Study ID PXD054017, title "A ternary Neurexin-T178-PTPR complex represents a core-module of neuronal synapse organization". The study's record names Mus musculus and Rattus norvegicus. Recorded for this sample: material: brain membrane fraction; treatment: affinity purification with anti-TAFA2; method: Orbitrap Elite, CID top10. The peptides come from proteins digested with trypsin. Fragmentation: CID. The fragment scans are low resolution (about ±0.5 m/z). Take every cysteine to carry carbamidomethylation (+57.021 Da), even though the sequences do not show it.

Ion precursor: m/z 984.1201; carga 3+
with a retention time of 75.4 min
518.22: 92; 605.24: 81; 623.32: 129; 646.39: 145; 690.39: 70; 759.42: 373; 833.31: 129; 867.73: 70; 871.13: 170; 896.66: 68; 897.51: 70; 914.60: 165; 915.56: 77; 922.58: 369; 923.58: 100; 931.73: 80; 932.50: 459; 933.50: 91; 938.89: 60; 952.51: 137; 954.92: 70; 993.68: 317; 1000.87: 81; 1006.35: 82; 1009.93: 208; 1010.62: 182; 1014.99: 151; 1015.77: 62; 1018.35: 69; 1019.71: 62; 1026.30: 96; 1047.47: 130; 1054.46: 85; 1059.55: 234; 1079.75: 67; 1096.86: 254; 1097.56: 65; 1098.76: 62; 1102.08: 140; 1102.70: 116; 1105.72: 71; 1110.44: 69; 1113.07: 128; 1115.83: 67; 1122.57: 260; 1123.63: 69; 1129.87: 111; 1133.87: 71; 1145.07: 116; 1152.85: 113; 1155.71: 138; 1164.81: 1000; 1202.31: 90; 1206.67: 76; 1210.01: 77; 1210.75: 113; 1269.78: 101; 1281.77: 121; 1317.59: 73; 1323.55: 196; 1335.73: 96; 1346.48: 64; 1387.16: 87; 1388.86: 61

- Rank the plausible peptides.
  EDSYQPIVDYIDDQFEAYLQEELK
Estimated confidence: 99%

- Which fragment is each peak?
  518.22 y4; 605.24 b5-H2O; 623.32 b5; 646.39 y5; 759.42 y6; 833.31 b7; 871.13 y14²⁺; 922.58 y7; 923.58 y7 13C; 932.50 b8; 933.50 b8 13C; 952.51 y15²⁺; 993.68 y8; 1009.93 y16²⁺; 1014.99 b17²⁺; 1047.47 b9; 1059.55 y17²⁺; 1122.57 y9; 1123.63 y9 13C; 1155.71 y19-H2O²⁺; 1164.81 y19²⁺; 1269.78 y10; 1281.77 b21²⁺; 1323.55 b11

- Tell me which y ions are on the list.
  y4, y5, y6, y7, y8, y9, y10, y14, y15, y16, y17 and y19.